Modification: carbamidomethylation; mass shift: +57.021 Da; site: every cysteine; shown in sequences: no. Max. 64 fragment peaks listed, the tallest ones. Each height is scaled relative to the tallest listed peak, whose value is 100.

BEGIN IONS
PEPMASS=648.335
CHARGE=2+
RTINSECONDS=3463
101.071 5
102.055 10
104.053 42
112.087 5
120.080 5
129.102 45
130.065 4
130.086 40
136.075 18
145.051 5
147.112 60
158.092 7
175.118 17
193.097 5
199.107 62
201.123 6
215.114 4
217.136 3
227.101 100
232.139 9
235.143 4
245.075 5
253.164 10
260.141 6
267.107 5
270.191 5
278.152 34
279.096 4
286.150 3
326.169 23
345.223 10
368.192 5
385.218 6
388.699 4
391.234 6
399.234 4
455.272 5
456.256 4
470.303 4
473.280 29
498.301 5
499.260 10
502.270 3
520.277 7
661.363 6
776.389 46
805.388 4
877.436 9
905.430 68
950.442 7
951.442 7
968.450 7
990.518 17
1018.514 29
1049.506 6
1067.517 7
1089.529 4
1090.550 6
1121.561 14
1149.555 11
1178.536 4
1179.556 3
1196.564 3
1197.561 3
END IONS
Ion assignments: 147.112 (y(1) +K), 278.152 (y(2) +M), 391.234 (y(3) +L), 520.277 (y(4) +E), 270.191 (b(2) +IR), 385.218 (b(3) +D), 498.301 (b(4) +I), 661.363 (b(5) +Y), 776.389 (b(6) +D), 388.699 (b(6)^2+), 905.430 (b(7) +E), 1018.514 (b(8) +L), 1149.555 (b(9) +M), 129.102 (y(1)-H2O), 130.086 (y(1)-NH3), 260.141 (y(2)-H2O), 502.270 (y(4)-H2O), 253.164 (b(2)-NH3), 368.192 (b(3)-NH3), 470.303 (a(4)), 877.436 (a(7)), 990.518 (a(8)), 1121.561 (a(9)), 245.075 (DE internal), 279.096 (YD internal), 102.055 (Imm-E), 104.053 (Imm-M), 112.087 (Imm-R-NH3), 136.075 (Imm-Y)
Best match: IRDIYDELMK (high)
Modified residues: none; Theoretical neutral mass: 1294.6591 Da; From protein: Proteasome subunit beta (prcB, A0A0K2GG69); Protein positions: 259-268; Species: Nitrospira moscoviensis; Neutral mass: 1294.655 Da; Order not fixed by the main ion series: I1-R2

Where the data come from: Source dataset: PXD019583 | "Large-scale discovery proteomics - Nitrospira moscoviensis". The specimen is from Nitrospira moscoviensis. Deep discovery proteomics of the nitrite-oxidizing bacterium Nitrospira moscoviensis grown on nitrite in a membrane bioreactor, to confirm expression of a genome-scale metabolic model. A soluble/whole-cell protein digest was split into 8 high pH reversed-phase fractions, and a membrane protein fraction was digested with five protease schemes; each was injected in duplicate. Experimental condition: run type: fraction series; strain: M-1; genome: NZ_CP011801.1; material: cells; medium: NOB mineral salts medium with nitrite; setting: membrane bioreactor, steady state; extract: soluble protein fraction, high pH reversed-phase fractionated; fraction: high pH fraction 4. The peptides result from digestion with trypsin. The experiment used Q Exactive as its mass spectrometer.